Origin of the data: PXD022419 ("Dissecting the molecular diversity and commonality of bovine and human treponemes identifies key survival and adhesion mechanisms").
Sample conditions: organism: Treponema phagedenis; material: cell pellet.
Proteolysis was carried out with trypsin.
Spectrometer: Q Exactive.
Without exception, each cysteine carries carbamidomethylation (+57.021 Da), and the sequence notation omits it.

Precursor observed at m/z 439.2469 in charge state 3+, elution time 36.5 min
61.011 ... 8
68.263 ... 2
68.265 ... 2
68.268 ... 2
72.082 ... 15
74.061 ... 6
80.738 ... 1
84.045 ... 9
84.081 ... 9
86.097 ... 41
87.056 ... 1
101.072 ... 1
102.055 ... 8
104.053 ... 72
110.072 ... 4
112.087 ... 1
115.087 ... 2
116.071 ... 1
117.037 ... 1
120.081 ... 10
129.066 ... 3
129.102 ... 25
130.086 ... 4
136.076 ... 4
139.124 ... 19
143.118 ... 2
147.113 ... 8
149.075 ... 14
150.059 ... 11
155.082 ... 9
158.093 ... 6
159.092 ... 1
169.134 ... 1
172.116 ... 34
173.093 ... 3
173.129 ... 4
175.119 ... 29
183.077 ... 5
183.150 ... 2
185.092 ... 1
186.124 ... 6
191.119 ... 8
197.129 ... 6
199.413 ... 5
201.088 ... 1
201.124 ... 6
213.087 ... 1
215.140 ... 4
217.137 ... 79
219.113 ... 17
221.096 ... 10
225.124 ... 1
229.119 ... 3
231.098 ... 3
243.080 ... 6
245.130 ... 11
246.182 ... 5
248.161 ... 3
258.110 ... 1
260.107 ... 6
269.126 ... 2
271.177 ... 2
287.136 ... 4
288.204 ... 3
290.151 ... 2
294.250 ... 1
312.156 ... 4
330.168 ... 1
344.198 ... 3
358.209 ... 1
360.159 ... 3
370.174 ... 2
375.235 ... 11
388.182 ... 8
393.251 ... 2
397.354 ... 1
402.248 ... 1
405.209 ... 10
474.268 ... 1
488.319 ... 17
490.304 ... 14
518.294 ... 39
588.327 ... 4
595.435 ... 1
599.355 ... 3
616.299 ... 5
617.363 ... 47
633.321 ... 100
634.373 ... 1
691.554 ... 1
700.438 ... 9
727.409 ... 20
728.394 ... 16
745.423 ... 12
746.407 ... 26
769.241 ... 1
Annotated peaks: 147.113 = y1 | 74.061 = y1 2+ | 246.182 = y2 | 393.251 = y3 | 197.129 = y3 2+ | 490.304 = y4 | 700.438 = y6 | 201.088 = b2 | 616.299 = b6 | 129.102 = y1-H2O | 130.086 = y1-NH3 | 183.077 = b2-H2O | 405.209 = b8-NH3 2+ | 102.055 = a1 | 173.093 = a2 | 72.082 = imm(V) | 84.045 = imm(E-H2O) | 84.081 = imm(K-NH3) | 86.097 = imm(L/I) | 120.081 = imm(F)
Proposed sequence: EAETGKPLPFVK
Probability: 0.99
Alternatives: none
Modified residues: none | Backbone bonds with an ion: 6 of 11 | Observed mass: 1314.719 Da
Apparently also in the isolation window: MQELTVR/2 at m/z 438.73, with 175.119 = y1 | 260.107 = b2 | 375.235 = y3 | 488.319 = y4 | 617.363 = y5 | 745.423 = y6